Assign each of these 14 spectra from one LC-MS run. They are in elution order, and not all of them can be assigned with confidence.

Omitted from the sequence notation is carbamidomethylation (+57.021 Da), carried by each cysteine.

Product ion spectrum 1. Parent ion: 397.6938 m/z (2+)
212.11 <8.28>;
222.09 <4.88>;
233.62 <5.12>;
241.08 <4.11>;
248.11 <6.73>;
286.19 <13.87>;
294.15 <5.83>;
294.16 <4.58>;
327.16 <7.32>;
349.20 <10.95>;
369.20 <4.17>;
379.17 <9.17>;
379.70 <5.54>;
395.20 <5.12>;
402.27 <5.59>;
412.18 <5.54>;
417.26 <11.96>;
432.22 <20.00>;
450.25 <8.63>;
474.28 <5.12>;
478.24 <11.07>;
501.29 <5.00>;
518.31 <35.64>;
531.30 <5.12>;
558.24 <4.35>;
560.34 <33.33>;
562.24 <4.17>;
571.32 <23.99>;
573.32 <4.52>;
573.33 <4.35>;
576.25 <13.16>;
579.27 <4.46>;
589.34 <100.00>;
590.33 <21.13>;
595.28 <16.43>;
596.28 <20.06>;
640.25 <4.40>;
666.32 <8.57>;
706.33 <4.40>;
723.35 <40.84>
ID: AGAYQER
Confidence: 95%
Runners-up: n/a
Explained intensity: 17%; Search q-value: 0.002
Ion assignments:
723.35 → y6
432.22 → y3
595.28 → y4
666.32 → y5

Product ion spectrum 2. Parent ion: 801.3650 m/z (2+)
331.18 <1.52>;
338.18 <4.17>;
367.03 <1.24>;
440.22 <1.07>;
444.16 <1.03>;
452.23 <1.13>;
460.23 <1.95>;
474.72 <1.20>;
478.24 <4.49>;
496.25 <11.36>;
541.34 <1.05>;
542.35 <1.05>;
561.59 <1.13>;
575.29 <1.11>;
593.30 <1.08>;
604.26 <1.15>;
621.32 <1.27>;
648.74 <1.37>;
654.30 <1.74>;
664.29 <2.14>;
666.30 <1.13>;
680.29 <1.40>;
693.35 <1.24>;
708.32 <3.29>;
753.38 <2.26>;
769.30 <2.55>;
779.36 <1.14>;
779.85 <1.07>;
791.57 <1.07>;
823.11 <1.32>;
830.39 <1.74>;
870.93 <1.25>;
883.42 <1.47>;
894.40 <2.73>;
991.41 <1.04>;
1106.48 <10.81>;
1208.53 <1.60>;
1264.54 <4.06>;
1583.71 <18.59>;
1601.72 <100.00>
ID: ADRIWFM[+15.9949]EM[+15.9949]NTR
Confidence: 60%
Runners-up: n/a
Ion assignments:
1601.72 → prec
708.32 → y10++
666.30 → y5

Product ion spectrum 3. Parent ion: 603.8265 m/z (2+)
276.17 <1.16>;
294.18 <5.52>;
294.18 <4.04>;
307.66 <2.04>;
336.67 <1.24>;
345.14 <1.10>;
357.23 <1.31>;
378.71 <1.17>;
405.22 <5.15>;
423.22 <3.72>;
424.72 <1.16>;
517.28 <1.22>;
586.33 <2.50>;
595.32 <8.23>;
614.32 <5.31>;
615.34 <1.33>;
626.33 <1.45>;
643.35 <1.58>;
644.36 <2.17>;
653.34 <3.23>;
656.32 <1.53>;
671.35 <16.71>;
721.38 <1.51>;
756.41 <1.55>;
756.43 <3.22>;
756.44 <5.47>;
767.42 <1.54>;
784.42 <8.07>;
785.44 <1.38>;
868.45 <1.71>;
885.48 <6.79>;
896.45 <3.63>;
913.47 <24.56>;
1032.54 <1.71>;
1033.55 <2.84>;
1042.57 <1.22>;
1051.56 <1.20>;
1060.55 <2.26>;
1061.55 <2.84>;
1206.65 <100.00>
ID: RLSEQGIEFK
Confidence: 99%
Runners-up: n/a
Explained intensity: 85%; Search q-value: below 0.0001
Ion assignments:
1206.65 → prec
913.47 → b8
671.35 → b6
595.32 → prec-NH3++
784.42 → b7
885.48 → a8
614.32 → b5
405.22 → y3-H2O
294.18 → y2
423.22 → y3
896.45 → b8-NH3
653.34 → b6-H2O
1061.55 → b9 isotope
586.33 → a5
1060.55 → b9
307.66 → b5++
1032.54 → y9-H2O
643.35 → a6
767.42 → b7-NH3
721.38 → y6
357.23 → b3
276.17 → y2-H2O

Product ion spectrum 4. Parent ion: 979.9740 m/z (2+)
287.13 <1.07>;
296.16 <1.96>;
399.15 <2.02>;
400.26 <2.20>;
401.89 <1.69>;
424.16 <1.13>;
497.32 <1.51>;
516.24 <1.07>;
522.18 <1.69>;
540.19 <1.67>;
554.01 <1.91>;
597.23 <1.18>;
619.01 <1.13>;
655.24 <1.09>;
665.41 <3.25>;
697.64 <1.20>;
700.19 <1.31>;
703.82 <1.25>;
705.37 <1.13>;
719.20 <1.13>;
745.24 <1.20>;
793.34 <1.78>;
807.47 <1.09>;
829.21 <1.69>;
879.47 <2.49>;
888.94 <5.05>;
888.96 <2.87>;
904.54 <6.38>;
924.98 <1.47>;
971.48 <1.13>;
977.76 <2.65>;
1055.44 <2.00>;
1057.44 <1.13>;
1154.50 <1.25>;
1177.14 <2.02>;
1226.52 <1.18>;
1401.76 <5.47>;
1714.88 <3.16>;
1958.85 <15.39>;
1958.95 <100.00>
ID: [+42.0106]-SDPTDPADDVPAAPAPKPR
Confidence: 90%
Runners-up: n/a
Explained intensity: 67%; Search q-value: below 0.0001
Ion assignments:
1958.95 → prec
904.54 → y9
1401.76 → y14
665.41 → y6
1714.88 → y17
400.26 → y3
1055.44 → b10
540.19 → b5-H2O
497.32 → y4
971.48 → prec-NH3++
807.47 → y8

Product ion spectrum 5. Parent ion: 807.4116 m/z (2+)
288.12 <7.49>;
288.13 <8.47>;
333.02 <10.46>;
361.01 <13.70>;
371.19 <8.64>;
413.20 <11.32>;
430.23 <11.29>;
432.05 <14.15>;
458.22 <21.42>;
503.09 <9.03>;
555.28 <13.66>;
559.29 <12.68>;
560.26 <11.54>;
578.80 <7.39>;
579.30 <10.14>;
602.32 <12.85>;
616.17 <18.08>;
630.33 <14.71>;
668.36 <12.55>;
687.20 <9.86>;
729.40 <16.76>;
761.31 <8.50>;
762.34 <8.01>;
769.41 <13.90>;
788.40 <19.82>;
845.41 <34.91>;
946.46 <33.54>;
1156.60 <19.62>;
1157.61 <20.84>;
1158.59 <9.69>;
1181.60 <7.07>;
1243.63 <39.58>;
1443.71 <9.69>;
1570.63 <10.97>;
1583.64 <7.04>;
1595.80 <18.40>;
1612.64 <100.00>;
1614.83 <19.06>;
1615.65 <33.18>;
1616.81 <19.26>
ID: GLAESPITGGEGQIER
Confidence: 99%
Runners-up: n/a
Explained intensity: 43%; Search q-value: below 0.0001
Ion assignments:
1243.63 → y12
845.41 → y8
946.46 → y9
458.22 → b5
1157.61 → y11 isotope
788.40 → y7
1156.60 → y11
769.41 → b8
555.28 → b6
602.32 → y5
668.36 → b7
430.23 → a5
579.30 → y11++ isotope
1443.71 → y14
371.19 → b4
288.12 → int. AES
578.80 → y11++

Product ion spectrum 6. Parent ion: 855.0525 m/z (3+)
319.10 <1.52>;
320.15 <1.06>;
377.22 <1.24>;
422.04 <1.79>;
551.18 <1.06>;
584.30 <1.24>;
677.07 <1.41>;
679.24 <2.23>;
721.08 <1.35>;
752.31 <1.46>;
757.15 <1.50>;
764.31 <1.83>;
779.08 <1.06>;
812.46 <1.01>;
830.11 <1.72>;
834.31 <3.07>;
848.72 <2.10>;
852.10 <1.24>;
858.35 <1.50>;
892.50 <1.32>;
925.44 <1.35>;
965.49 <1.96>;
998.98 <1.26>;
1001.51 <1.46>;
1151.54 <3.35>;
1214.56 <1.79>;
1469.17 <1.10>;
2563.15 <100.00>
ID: TCGCAFHPVLACEACGQVVDRR
Confidence: 60%
Runners-up: n/a
Ion assignments:
2563.15 → prec
1151.54 → y20++
834.31 → b7
679.24 → b6-H2O
1214.56 → b11
752.31 → b13++
925.44 → y16-NH3++
998.98 → y17-NH3++

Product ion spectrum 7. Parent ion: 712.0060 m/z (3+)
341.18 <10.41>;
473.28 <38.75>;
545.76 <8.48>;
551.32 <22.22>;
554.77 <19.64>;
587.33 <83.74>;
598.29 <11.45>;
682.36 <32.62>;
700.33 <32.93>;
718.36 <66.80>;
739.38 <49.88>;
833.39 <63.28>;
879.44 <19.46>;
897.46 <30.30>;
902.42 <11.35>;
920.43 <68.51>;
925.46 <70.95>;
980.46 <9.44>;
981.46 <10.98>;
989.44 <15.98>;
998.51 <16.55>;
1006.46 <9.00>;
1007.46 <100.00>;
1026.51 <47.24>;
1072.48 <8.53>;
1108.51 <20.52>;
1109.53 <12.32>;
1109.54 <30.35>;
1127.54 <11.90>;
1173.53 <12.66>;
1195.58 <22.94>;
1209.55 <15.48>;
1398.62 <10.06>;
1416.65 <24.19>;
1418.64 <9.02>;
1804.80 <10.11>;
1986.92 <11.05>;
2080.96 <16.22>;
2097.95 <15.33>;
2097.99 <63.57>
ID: KPDPLMGWTTSSDMNGQIR
Confidence: 99%
Runners-up: n/a
Explained intensity: 71%; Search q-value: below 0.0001
Ion assignments:
1007.46 → y9
587.33 → y5
925.46 → b8
920.43 → y8
718.36 → y6
833.39 → y7
739.38 → b7
1026.51 → b9
473.28 → y4
682.36 → b6
1109.54 → b10-H2O
1416.65 → b13
551.32 → b5
1108.51 → y10
998.51 → a9
989.44 → y9-H2O
1209.55 → y11
902.42 → y8-H2O
341.18 → b3
1398.62 → b13-H2O
980.46 → b18++

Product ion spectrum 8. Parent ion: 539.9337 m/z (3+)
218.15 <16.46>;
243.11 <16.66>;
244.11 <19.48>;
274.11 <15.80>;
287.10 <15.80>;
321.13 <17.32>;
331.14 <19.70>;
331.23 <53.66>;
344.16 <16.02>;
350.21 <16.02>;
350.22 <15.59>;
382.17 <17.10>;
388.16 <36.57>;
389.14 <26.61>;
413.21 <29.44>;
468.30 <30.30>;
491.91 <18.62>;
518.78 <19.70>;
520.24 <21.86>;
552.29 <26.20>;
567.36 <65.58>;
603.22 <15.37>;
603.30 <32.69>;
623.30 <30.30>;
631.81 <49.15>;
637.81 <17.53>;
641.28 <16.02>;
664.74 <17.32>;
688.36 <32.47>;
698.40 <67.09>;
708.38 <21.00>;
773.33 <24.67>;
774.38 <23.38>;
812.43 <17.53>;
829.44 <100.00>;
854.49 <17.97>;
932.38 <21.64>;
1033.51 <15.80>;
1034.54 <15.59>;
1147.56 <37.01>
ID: AGNIGGDGFMMVHLAK
Confidence: 99%
Runners-up: n/a
Explained intensity: 54%; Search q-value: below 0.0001
Ion assignments:
829.44 → y7
698.40 → y6
567.36 → y5
331.23 → y3
631.81 → y12++
603.30 → y11++
688.36 → y13++
468.30 → y4
623.30 → y12-NH3++
413.21 → b5
812.43 → y7-NH3
243.11 → b3
218.15 → y2
287.10 → int. GGDG
1033.51 → y9
350.22 → int. VHL

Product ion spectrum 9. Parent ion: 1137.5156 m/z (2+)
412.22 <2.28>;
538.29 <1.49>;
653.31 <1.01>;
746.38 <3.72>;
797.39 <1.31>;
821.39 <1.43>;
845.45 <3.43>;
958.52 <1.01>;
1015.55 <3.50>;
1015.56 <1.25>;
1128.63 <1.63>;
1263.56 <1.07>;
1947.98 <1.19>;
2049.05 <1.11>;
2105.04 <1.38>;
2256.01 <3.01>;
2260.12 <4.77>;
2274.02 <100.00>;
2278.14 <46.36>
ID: SPNIFFDDVAREDDDYLDK
Confidence: 60%
Runners-up: n/a
Ion assignments:
2274.02 → prec
412.22 → b4
538.29 → y4
821.39 → b7
653.31 → y5

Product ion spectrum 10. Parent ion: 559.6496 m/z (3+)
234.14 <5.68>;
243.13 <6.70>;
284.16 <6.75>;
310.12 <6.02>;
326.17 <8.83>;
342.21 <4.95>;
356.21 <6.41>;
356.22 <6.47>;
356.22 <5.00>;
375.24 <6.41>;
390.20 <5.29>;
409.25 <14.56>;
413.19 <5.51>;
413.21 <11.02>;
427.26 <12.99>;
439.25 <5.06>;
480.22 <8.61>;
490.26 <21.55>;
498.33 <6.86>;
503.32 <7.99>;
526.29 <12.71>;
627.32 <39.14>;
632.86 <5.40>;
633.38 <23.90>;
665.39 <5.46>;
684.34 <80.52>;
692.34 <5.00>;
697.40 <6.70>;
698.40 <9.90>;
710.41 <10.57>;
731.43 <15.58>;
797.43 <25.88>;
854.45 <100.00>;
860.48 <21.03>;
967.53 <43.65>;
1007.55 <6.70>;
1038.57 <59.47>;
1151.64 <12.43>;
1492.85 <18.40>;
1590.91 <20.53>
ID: SPVELIAIGIGHDVTR
Confidence: 99%
Runners-up: n/a
Explained intensity: 71%; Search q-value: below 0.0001
Ion assignments:
854.45 → y8
684.34 → y6
1038.57 → y10
967.53 → y9
627.32 → y5
797.43 → y7
490.26 → y4
1492.85 → y14
427.26 → int. ELIA
526.29 → b5
1151.64 → y11
413.21 → b4
710.41 → b7
326.17 → int. PVE
284.16 → b3
697.40 → y13++
356.22 → int. ELI
375.24 → y3

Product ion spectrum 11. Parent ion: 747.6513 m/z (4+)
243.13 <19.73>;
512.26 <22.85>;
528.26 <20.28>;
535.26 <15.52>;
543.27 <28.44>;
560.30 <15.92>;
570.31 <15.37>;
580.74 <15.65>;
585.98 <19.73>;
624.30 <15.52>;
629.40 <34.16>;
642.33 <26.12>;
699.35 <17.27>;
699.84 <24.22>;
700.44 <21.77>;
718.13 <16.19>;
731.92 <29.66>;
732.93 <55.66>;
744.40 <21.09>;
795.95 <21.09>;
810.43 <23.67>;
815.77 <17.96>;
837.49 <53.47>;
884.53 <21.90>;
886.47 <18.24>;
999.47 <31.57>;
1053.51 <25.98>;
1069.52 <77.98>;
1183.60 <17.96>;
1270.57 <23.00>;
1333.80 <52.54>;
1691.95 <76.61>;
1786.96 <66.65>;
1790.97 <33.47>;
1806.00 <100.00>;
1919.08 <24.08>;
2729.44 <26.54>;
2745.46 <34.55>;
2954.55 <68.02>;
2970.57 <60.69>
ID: LENSVKDPDALNTQEQAALLHAANALIK
Confidence: 90%
Runners-up: n/a
Explained intensity: 48%; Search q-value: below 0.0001
Ion assignments:
1806.00 → y17
1069.52 → b10
1691.95 → y16
837.49 → y8
1333.80 → y13
2745.46 → y26
629.40 → y6
731.92 → y14++
543.27 → b5
1919.08 → y18
700.44 → y7
795.95 → y15++
243.13 → b2
815.77 → y23+++
699.35 → b13++
535.26 → b10++

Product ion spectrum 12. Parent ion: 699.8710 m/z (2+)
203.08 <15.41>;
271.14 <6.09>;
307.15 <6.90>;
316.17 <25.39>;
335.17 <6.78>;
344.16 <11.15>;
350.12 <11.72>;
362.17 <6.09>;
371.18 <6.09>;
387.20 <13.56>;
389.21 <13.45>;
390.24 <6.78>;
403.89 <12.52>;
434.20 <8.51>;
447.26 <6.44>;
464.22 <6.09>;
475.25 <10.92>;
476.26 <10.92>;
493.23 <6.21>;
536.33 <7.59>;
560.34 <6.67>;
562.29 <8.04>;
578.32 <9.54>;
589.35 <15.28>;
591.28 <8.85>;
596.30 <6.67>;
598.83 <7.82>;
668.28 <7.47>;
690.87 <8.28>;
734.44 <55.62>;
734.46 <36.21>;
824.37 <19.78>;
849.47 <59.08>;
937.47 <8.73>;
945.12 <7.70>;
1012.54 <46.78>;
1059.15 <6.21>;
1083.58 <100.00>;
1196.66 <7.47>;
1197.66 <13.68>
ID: AMLAYDPTYLLK
Confidence: 90%
Runners-up: n/a
Explained intensity: 58%; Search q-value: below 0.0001
Ion assignments:
1083.58 → y9
849.47 → y7
734.44 → y6
1012.54 → y8
316.17 → b3
203.08 → b2
387.20 → b4
344.16 → int. PTY-H2O
475.25 → int. PTYL
690.87 → prec-H2O++
598.83 → y10++
1196.66 → y10
362.17 → int. PTY

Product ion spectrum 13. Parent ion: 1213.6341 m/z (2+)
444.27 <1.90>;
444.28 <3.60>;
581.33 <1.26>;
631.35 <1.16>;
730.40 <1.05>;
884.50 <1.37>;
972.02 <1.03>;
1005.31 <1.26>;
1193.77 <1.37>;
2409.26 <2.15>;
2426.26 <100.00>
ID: GLAELFPNWKEEGAPLETPVTK
Confidence: 60%
Runners-up: n/a
Ion assignments:
2426.26 → prec
444.28 → y4
884.50 → y8
631.35 → b6

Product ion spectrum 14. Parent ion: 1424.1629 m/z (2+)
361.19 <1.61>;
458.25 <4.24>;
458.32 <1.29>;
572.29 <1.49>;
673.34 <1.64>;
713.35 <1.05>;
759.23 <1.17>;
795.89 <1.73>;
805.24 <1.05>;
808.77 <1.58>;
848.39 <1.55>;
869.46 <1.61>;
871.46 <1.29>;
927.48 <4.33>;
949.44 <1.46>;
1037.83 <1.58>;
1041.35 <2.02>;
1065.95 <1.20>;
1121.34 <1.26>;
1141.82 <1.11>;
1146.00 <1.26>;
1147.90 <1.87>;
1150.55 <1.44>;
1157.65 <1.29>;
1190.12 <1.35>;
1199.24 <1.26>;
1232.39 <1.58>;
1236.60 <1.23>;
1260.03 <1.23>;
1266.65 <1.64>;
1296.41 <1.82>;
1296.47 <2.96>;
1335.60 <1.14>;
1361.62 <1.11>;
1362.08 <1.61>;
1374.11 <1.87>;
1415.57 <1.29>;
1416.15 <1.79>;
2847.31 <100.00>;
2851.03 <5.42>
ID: LNLDQFAM[+15.9949]GSSNETSYFGPVTNPWR
Confidence: 90%
Runners-up: n/a
Explained intensity: 67%; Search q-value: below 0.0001
Ion assignments:
2847.31 → prec
458.25 → y3
673.34 → y5
869.46 → y7
572.29 → y4
949.44 → b8
1236.60 → y10
713.35 → b6-H2O

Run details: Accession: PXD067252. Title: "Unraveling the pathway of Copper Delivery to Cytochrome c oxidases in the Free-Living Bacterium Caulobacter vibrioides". Organism of origin: Caulobacter vibrioides NA1000. Recorded for this sample: strain: NA1000; material: whole cells. Digested with trypsin. Acquired on timsTOF Pro.